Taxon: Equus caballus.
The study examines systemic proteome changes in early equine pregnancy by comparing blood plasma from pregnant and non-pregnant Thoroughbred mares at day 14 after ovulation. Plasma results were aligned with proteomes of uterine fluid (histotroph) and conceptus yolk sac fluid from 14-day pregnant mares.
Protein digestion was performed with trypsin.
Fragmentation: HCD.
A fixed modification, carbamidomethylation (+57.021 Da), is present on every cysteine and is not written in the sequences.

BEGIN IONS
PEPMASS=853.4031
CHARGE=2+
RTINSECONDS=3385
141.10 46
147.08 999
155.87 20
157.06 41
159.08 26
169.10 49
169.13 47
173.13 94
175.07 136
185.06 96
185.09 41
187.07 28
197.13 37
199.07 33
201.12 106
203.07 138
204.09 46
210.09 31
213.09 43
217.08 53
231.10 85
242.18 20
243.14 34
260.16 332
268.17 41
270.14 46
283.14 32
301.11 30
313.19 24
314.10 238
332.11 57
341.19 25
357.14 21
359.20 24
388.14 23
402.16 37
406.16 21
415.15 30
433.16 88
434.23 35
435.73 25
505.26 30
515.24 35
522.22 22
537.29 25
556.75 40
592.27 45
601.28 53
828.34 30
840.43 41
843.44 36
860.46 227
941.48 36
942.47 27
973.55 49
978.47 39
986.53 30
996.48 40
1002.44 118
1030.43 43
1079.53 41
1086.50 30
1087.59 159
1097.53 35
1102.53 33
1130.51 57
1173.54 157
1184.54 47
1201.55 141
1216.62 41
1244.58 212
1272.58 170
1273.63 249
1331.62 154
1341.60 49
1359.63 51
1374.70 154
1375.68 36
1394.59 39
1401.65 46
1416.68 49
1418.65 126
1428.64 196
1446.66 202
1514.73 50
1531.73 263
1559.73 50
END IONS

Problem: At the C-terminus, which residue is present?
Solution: The residue is glutamine (Q).

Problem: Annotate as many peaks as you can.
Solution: 147.08 [y1+]; 159.08 [int. TG]; 173.13 [int. SL-CO]; 175.07 [a2+]; 185.06 [b2-H2O+]; 187.07 [int. GE]; 199.07 [int. SE-H2O]; 201.12 [int. SL]; 203.07 [b2+]; 213.09 [int. ET-H2O]; 217.08 [int. SE]; 231.10 [int. ET]; 243.14 [y2-NH3+]; 260.16 [y2+]; 301.11 [int. GEN]; 314.10 [b3-H2O+]; 332.11 [b3+]; 402.16 [int. TGEN]; 415.15 [b4-H2O+]; 433.16 [b4+]; 434.23 [y4+]; 505.26 [y5+]; 556.75 [b10-H2O++]; 592.27 [b11-H2O++]; 601.28 [b11++]; 828.34 [b8-H2O+]; 843.44 [y8-NH3+]; 860.46 [y8+]; 973.55 [y9+]; 1002.44 [b9+]; 1087.59 [y10+]; 1130.51 [b10+]; 1184.54 [b11-NH3+]; 1201.55 [b11+]; 1216.62 [y11+]; 1244.58 [a12+]; 1272.58 [b12+]; 1331.62 [a13+]; 1341.60 [b13-H2O+]; 1359.63 [b13+]; 1374.70 [y13+]; 1418.65 [a14+]; 1428.64 [b14-H2O+]; 1446.66 [b14+]; 1531.73 [a15+]; 1559.73 [b15+]

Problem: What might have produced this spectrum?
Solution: {"DSETGENIRQAASSLQ": 0.99}